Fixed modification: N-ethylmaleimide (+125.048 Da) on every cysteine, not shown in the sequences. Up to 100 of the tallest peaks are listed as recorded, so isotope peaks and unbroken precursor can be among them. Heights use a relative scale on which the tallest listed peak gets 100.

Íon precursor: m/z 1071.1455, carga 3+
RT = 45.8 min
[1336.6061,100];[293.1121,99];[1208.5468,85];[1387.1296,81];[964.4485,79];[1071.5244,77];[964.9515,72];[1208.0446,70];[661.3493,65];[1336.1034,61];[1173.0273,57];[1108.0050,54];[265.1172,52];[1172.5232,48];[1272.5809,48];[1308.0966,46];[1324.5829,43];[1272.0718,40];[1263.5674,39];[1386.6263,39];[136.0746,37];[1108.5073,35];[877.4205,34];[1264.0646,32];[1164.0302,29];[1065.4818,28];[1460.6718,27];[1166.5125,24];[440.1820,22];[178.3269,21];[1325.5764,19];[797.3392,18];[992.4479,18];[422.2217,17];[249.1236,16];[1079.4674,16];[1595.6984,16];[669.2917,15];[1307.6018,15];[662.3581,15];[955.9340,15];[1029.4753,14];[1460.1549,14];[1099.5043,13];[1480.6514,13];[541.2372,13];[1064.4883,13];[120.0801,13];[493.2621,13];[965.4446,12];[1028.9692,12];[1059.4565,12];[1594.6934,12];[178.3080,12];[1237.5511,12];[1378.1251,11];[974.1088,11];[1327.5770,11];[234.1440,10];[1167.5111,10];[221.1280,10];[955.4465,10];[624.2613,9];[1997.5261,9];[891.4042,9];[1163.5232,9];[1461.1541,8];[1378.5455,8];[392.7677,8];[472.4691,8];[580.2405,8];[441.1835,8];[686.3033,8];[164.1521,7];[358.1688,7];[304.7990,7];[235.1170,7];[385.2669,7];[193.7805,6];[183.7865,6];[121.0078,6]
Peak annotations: y(2) = 234.1440, y(4) = 422.2217, y(5) = 493.2621, y(7) = 661.3493, y(9) = 877.4205, y(10) = 992.4479, y(12) = 1166.5125, y(13) = 1237.5511, y(14) = 1324.5829, y(20)^2 = 964.4485, y(21)^2 = 1028.9692, y(22)^2 = 1064.4883, y(23)^2 = 1108.0050, y(24)^2 = 1172.5232, y(25)^2 = 1208.0446, y(26)^2 = 1272.0718, y(27)^2 = 1307.6018, y(28)^2 = 1336.1034, y(29)^2 = 1386.6263, y(30)^2 = 1460.1549, b(2) = 293.1121, b(3) = 440.1820, b(6) = 669.2917, b(7) = 797.3392, y(20)-18^2 = 955.4465, y(20)-17^2 = 955.9340, y(24)-18^2 = 1163.5232, y(26)-17^2 = 1263.5674, y(28)-17^2 = 1327.5770, y(29)-17^2 = 1378.1251, b(5)-18 = 580.2405, a(2) = 265.1172, internal-FT-28 = 221.1280, internal-PH = 235.1170, internal-FT = 249.1236, internal-TGAQ = 358.1688, imm(F) = 120.0801, imm(Y) = 136.0746, b(3)+i = 441.1835, y(7)+i = 662.3581, y(20)^2+i = 964.9515, y(20)^2+2i = 965.4446, y(21)^2+i = 1029.4753, y(23)^2+i = 1108.5073, y(12)+i = 1167.5111, y(24)^2+i = 1173.0273, y(25)^2+i = 1208.5468, y(26)-17^2+i = 1264.0646, y(26)^2+i = 1272.5809, y(14)+i = 1325.5764, y(28)^2+i = 1336.6061, y(29)^2+i = 1387.1296
Peptide call: YEFTGAQAESAEPHVNGVSASSDSEPAASTSK
Chance of being right: 99%
Calculated mass: 3210.4225 Da; Share of listed intensity explained: 79%; Backbone bonds with an ion: 20 of 31; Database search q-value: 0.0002; Neutral mass: 3210.415 Da; Stretches of unproven order: Y1-E2, P13-V18, S24-E25, P26-A27, S29-T30, S31-K32

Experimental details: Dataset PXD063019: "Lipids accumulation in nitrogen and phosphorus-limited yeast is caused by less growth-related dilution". The study covers Yarrowia lipolytica and Rhodotorula toruloides. The sample: strain: IFO0880; material: cells; method: label-free data-dependent acquisition, Orbitrap Fusion Lumos. Proteolysis was carried out with trypsin. Peptides were fragmented with HCD.